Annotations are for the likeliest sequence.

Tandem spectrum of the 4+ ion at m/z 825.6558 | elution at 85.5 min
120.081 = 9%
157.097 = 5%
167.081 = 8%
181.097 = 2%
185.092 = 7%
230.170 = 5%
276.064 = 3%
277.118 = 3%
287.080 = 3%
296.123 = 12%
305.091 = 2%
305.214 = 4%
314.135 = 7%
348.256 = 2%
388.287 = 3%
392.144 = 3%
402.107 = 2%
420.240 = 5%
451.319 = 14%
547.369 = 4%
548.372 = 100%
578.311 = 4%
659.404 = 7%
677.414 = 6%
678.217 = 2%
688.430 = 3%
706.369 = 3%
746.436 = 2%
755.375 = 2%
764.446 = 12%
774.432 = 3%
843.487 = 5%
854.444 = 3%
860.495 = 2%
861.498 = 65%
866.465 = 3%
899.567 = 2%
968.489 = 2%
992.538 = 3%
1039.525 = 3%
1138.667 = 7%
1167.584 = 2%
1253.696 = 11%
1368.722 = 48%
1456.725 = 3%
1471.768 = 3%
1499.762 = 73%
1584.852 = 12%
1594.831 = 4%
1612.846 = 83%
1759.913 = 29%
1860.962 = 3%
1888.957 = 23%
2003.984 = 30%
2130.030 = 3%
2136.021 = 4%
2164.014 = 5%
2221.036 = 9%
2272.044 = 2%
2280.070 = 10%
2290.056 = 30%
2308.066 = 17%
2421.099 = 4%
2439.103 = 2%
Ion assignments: 451.319 y1, 548.372 y2, 677.414 y3, 764.446 y4, 861.498 y5, 992.538 y6, 420.240 b1, 578.311 b3, 706.369 b4, 1138.667 b5, 1253.696 b6, 1368.722 b7, 1499.762 b8, 1612.846 b9, 1759.913 b10, 1888.957 b11, 2003.984 b12, 2164.014 b13, 2221.036 b14, 2308.066 b15, 2439.103 b16, 659.404 y3-H2O, 746.436 y4-H2O, 843.487 y5-H2O, 1594.831 b9-H2O, 2290.056 b15-H2O, 2421.099 b16-H2O, 1471.768 a8, 1584.852 a9, 1860.962 a11, 2136.021 a13, 2280.070 a15, 157.097 internal PS-CO, 167.081 internal PS-H2O, 185.092 internal PS, 276.064 internal DC(cam), 277.118 internal FE, 287.080 internal C(cam)GS-H2O, 296.123 internal PSE-H2O, 305.091 internal C(cam)GS, 314.135 internal PSE, 392.144 internal FED, 120.081 imm(F), 305.214 tag ion
Candidates, best first: {"(tmtpro)-DSAQK(tmtpro)DDMIFEDC(cam)GSMPSEPK(tmtpro)": "99%"}
Formula: C121[13C]21H226N28[15N]6O48S3
Monoisotopic mass: 3298.5978 Da
Precursor error: -1.1 ppm
Matched intensity: 93%
Bonds covered: 19 of 20
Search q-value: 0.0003
From protein: Sodium/potassium-transporting ATPase subunit beta-1 (Atp1b1, P07340)
Order not fixed by the main ion series: S2-A3

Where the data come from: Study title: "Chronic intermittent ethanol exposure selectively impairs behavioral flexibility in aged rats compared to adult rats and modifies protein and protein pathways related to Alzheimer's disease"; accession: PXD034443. The biological source of the sample is Rattus norvegicus. Experimental condition: material: hippocampus; time: aged (70 weeks old at start); extract: phosphopeptide enrichment; tmt mix: ethanol gavage and water gavage rats; fraction: 5. The proteins had been digested by trypsin. Measured on Q Exactive HF.